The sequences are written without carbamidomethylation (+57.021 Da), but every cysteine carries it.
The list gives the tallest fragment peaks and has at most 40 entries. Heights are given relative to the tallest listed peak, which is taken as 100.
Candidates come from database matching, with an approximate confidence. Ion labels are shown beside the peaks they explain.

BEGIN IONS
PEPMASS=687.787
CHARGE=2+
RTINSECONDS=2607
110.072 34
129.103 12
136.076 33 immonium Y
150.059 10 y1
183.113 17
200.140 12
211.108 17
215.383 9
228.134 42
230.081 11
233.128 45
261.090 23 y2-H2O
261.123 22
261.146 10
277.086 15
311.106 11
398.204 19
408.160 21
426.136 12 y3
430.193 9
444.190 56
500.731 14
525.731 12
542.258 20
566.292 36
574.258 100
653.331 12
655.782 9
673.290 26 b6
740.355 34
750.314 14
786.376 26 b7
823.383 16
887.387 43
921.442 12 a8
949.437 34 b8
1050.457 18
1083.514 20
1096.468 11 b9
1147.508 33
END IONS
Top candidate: TREGNDLYM(ox)EM (99%)
PTMs: oxidation on M9
Molecular formula: C55H87N15O22S2
Calculated monoisotopic mass: 1373.5592 Da
Intensity explained: 20%
Backbone bonds with an ion: 5 of 10
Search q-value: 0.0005
Species: Ectocarpus siliculosus
Order not fixed by the main ion series: T1-D6

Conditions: The specimen is from Ectocarpus siliculosus. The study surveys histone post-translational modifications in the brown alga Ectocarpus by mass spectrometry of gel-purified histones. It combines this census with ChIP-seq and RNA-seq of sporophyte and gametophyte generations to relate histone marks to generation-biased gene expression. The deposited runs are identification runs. Cleavage enzyme: trypsin. Instrument: Q Exactive HF-X; fragmentation: HCD.